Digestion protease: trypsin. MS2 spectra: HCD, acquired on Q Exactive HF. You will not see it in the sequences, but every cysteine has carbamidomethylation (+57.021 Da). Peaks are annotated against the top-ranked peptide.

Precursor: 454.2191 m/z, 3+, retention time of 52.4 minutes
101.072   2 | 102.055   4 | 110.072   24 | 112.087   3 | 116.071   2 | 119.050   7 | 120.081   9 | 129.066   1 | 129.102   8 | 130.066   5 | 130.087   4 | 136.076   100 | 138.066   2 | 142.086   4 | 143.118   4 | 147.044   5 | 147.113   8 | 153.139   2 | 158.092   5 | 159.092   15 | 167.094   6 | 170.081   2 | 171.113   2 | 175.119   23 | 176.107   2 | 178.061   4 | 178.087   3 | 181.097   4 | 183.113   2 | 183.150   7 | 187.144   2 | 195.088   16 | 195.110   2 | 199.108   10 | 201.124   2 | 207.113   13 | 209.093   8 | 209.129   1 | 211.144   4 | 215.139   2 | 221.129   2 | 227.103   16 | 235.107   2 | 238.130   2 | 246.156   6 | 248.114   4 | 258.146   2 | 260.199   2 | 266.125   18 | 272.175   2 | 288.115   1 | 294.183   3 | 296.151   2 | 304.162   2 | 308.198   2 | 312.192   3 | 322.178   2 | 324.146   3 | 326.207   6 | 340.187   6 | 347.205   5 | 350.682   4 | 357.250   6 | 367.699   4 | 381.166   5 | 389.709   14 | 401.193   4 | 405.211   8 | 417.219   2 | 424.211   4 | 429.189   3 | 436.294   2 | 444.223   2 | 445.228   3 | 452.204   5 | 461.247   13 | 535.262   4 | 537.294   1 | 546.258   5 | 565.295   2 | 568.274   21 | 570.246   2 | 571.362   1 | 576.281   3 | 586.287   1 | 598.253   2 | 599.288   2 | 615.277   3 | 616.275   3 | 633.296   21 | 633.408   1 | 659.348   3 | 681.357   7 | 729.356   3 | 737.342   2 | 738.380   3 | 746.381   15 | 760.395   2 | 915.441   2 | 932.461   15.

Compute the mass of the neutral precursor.
It comes to 1359.635 Da, via (m/z − 1.00728) × 3.

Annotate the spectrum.
175.119 y1 +R | 246.156 y2 +A | 347.205 y3 +T | 461.247 y4 +N | 576.281 y5 +D | 633.296 y6 +G | 746.381 y7 +L | 932.461 y8 +W | 535.262 y9++ +H | 599.288 y11++ +AG | 235.107 b2 +YA | 429.189 b4 +GH | 158.092 y1-NH3 | 444.223 y4-NH3 | 616.275 y6-NH3 | 729.356 y7-NH3 | 915.441 y8-NH3 | 207.113 a2 | 401.193 a4 | 101.072 internal AG-CO | 129.066 internal AG | 143.118 internal LG-CO | 167.094 internal GH-CO | 171.113 internal LG | 195.088 internal GH | 266.125 internal AGH | 296.151 internal HW-CO | 324.146 internal HW | 381.166 internal GHW | 452.204 internal AGHW | 110.072 imm. H | 112.087 imm. R-NH3 | 136.076 imm. Y | 159.092 imm. W

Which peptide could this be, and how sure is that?
YAGHWLGDNTAR, 99%

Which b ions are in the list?
b2 and b4.

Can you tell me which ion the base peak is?
The annotation at m/z 136.076 is imm. Y, which stands for the immonium ion of tyrosine.